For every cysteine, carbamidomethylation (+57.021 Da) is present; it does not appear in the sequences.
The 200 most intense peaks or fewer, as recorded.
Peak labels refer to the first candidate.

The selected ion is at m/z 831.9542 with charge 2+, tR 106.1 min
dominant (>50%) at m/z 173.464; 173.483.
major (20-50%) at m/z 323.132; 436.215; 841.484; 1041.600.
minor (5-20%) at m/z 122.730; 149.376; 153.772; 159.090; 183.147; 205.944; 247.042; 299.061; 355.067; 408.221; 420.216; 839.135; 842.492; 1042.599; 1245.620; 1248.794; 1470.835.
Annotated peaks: 841.48: y7 | 1041.60: y9 +SL | 323.13: b3 +[Gln->pyro-Glu]-QNP | 436.22: b4 +L | 159.09: imm. W | 842.49: y7 M+1 | 1042.60: y9 M+1
Likeliest peptide: [Gln->pyro-Glu]-QNPLWSLPLQLGWK
Posterior probability: 90%
Chemical formula: C81H119N19O19
Calculated monoisotopic mass: 1661.8930 Da
Cleavages seen: 4 of 13
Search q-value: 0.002
Measured neutral mass: 1661.894 Da

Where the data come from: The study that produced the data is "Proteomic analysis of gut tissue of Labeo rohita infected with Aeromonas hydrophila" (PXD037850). Organism: Labeo rohita. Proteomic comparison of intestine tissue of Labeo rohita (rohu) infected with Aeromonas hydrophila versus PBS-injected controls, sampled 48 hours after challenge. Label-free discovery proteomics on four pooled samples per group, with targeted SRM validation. Sample conditions: material: intestine tissue; treatment: vehicle (PBS injection); time: 48 hours post infection. Protease used: trypsin. Run on Orbitrap Fusion, fragmented with HCD.